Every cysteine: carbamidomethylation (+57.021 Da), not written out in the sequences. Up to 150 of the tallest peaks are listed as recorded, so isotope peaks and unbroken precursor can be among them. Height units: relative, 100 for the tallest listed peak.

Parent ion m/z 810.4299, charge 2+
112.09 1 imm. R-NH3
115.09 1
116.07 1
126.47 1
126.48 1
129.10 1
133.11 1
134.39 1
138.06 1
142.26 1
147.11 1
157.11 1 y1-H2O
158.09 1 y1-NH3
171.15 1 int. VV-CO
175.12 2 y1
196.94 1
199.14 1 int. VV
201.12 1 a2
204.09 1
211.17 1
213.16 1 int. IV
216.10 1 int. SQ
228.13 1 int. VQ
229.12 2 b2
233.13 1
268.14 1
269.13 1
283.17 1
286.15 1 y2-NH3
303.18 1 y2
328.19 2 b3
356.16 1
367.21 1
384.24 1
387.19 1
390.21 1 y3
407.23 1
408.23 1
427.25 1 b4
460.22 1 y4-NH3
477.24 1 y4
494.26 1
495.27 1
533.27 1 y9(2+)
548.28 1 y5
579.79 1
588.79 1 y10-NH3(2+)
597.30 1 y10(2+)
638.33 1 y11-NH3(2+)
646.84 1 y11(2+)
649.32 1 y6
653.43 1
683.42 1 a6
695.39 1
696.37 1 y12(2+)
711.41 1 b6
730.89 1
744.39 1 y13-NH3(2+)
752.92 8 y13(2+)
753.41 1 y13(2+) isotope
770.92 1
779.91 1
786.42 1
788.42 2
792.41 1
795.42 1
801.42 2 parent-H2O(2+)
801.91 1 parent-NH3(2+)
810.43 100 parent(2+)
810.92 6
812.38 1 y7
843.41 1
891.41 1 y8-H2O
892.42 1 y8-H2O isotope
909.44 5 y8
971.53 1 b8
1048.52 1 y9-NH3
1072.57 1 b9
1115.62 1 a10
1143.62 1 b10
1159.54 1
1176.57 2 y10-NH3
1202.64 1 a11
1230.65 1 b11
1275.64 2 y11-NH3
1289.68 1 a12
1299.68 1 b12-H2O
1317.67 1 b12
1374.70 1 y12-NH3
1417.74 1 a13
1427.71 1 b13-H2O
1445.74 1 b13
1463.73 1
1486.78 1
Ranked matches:
  DIVVQRPYTASSQR, probability 99%
Calculated mass: 1618.8427 Da; Mass error: +1.6 ppm; Share of listed intensity explained: 90%; Bond coverage: 13 of 13; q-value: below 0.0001; Organism: Sordaria macrospora; Neutral mass: 1618.845 Da; Order not fixed by the main ion series: none

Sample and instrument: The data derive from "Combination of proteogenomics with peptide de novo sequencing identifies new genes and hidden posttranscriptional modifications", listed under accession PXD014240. Origin (species): Sordaria macrospora. Enzyme used for proteolysis: trypsin.